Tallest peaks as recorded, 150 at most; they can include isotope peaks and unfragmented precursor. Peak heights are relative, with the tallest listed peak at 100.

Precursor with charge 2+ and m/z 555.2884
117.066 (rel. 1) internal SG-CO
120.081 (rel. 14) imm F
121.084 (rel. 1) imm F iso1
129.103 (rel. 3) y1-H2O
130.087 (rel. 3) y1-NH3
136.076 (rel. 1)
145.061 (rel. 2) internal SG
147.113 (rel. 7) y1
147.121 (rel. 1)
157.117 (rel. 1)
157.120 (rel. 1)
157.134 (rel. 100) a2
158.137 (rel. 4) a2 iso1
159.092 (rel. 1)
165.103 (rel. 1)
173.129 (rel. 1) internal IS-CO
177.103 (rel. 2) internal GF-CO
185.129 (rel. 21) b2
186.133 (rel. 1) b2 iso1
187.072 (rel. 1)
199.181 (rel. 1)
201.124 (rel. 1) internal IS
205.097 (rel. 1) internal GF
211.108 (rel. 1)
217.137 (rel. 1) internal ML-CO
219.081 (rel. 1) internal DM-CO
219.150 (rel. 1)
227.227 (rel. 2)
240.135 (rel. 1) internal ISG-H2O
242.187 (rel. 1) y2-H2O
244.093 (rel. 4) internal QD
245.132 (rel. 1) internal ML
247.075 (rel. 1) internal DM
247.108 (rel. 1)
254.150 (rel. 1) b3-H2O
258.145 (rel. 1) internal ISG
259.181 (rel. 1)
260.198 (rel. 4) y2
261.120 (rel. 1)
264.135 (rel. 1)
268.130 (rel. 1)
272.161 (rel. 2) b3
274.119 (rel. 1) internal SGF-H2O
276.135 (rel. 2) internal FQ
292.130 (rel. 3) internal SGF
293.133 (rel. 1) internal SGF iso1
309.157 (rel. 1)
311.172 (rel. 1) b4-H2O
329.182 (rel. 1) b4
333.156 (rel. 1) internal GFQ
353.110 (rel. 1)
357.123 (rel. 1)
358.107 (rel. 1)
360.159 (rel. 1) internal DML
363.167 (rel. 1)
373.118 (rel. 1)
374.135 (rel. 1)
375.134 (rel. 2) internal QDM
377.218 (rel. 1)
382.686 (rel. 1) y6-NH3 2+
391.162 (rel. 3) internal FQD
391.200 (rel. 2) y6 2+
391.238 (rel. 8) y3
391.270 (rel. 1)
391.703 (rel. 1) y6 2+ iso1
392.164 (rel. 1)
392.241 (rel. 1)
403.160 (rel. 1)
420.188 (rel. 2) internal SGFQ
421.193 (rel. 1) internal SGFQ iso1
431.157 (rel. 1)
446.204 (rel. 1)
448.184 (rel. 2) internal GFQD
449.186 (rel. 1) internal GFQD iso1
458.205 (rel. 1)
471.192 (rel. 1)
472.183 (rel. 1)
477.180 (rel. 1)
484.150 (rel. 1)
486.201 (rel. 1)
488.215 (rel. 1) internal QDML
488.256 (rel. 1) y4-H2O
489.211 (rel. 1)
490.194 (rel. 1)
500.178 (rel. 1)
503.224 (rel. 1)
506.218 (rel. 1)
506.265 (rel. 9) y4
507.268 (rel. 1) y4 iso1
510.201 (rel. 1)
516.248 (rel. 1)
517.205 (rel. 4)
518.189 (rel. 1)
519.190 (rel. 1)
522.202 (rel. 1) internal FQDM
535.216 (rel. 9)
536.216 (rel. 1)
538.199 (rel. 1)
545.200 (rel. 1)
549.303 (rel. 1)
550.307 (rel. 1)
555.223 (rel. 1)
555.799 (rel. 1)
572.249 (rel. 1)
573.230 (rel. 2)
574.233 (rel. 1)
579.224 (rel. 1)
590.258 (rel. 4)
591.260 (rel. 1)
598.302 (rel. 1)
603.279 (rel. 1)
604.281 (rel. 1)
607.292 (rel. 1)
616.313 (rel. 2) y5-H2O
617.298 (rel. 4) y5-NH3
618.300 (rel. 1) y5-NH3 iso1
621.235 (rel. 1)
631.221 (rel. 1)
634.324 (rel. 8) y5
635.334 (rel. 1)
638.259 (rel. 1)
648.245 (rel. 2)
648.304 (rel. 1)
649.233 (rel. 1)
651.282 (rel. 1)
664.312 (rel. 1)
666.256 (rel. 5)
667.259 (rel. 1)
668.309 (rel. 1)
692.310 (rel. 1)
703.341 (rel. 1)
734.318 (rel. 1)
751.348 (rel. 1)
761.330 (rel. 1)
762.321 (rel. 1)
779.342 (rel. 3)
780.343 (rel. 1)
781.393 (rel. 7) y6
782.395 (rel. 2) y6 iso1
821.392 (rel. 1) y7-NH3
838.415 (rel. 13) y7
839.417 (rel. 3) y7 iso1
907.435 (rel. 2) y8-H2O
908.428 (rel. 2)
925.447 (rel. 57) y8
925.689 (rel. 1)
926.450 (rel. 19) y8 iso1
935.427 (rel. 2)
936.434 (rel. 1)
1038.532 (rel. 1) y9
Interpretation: AISGFQDMLK
Match probability: 99%
Mods: none; Theoretical neutral mass: 1108.5587 Da; Precursor mass error: +3.2 ppm; Share of listed intensity explained: 80%; Bond coverage: 9 of 9; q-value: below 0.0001; Taxon: Danio rerio; Measured neutral mass: 1108.562 Da

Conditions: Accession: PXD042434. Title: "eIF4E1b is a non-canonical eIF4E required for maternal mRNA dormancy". Species: Danio rerio. The protease here was trypsin. The fragments were produced by HCD.